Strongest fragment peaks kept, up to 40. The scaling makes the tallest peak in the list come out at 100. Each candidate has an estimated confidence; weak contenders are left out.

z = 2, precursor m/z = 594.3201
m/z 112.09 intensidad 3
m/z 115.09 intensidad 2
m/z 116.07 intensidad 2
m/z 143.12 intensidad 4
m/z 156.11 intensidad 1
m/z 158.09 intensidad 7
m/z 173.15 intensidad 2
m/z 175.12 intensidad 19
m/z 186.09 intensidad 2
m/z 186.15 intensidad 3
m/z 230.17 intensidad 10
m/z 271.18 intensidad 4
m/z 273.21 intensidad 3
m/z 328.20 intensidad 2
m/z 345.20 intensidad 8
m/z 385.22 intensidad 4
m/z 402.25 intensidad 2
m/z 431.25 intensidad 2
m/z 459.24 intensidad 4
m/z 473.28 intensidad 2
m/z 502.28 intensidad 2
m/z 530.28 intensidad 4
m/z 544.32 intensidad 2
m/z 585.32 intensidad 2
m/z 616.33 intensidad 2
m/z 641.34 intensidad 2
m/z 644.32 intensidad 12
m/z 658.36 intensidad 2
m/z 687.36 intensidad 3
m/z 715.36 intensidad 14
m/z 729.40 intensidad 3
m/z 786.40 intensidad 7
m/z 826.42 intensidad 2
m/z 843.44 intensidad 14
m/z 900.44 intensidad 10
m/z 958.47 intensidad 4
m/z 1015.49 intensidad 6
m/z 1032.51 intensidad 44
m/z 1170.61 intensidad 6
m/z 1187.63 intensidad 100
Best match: [+229.1629]-DNANAAGGLR
Match probability: 0.99
Modified residues: a TMT 6/10/11-plex tag on the N-terminus | Explained intensity: 76% | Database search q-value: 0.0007 | Protein: Xaa-Pro aminopeptidase (pepQ, Q0KEB5) | Position in protein: 458-467 | Organism: Cupriavidus necator | Order not fixed by the main ion series: none
Identified fragments: 112.09 (Imm-R-NH3) | 158.09 (y1-NH3) | 175.12 (y1) | 186.09 (int. AGG) | 230.17 (whole tag) | 271.18 (y2-NH3) | 328.20 (y3-NH3) | 345.20 (b1) | 385.22 (y4-NH3) | 402.25 (y4) | 431.25 (a2) | 459.24 (b2) | 473.28 (y5) | 502.28 (a3) | 530.28 (b3) | 544.32 (y6) | 585.32 (precursor-H2O++) | 616.33 (a4) | 641.34 (y7-NH3) | 644.32 (b4) | 658.36 (y7) | 687.36 (a5) | 715.36 (b5) | 729.40 (y8) | 786.40 (b6) | 826.42 (y9-NH3) | 843.44 (y9) | 900.44 (b8) | 1187.63 (precursor)

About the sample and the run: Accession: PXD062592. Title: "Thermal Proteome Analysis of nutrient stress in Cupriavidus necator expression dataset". This sample is of Cupriavidus necator H16 origin. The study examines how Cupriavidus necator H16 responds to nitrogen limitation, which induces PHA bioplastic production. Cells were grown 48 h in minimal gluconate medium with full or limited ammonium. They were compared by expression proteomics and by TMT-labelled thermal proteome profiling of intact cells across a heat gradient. Sample details: strain: H16; material: cells. The digest was prepared with trypsin. Acquisition instrument: Q Exactive. Multiply charged fragments may be listed at their singly charged m/z, since the data were charge-deconvoluted.